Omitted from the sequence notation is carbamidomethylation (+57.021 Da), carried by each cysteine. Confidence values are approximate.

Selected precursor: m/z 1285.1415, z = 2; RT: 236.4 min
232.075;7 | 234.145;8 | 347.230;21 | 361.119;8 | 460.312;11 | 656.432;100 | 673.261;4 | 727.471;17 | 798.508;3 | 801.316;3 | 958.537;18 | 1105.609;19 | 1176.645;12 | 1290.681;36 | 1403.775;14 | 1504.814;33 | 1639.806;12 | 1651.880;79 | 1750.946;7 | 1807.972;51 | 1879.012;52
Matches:
1. CAEGSSVAGVFTLNAFCAAPVILSK: very high, 99%
Mods: only the fixed ones; Chemical formula: C113H181N29O35S2; Theoretical neutral mass: 2568.2716 Da; Explained intensity: 98%; Cleavages seen: 18 of 24; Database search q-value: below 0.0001; Protein match: Arginine biosynthesis bifunctional protein ArgJ (argJ, P59612); Position in protein: 39-63
Ion assignments:
232.075  b2+
234.145  y2+
347.230  y3+
361.119  b3+
460.312  y4+
656.432  y6+
673.261  b7-H2O+
727.471  y7+
798.508  y8+
801.316  b9-H2O+
958.537  y9+
1105.609  y10+
1176.645  y11+
1290.681  y12+
1403.775  y13+
1504.814  y14+
1651.880  y15+
1750.946  y16+
1807.972  y17+
1879.012  y18+

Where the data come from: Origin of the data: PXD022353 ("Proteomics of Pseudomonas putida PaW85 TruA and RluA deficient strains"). Sample from Pseudomonas putida KT2440. Conditions of this sample: strain: PaW85 (KT2440 isogenic); material: whole cells; genotype: wild type; medium: M9 glucose + casamino acids; time: mid-log phase. Peptides were produced with trypsin as the protease. The mass spectrometer used for acquisition was LTQ Orbitrap XL.